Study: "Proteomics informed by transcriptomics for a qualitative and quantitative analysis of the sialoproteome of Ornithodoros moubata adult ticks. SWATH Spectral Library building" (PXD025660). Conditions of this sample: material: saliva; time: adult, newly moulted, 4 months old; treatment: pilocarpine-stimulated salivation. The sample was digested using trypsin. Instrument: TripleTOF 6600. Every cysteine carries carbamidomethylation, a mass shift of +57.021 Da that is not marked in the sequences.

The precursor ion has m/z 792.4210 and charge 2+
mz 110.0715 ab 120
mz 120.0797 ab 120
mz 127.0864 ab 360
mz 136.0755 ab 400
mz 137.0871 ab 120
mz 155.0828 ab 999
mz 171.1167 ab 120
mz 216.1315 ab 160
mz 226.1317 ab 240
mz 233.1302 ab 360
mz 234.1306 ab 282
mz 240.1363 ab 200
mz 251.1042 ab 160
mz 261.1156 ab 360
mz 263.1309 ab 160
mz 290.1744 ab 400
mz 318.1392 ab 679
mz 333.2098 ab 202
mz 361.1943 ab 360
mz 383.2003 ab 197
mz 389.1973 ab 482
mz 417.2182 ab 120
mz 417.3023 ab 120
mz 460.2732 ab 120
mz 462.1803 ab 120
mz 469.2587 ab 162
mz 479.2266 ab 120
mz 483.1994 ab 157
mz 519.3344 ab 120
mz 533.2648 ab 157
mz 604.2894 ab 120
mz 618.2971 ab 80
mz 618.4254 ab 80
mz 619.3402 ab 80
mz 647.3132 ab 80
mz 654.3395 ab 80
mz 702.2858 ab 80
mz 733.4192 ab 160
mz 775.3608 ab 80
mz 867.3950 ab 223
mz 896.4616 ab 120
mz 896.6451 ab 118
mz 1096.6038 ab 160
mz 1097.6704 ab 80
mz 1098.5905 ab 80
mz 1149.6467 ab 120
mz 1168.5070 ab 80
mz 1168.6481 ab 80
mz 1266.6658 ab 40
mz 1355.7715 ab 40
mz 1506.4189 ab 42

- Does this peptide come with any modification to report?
  No, there is none to report.

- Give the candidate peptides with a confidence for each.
  GPYVASLYDVSVVSK
Certainty: confident

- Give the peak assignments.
    127.09 a2
  136.08 Y immonium
  155.08 b2
  216.13 y2-18
  318.14 b3
  333.21 y3
  417.22 b4
  519.33 y5
  733.42 y7
  896.46 y8
  1096.60 y10
  1149.65 y11-18
  1266.67 y12

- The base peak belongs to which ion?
  The identity of the m/z 155.0828 peak is b2: the first 2 residues (GP), charge 1+.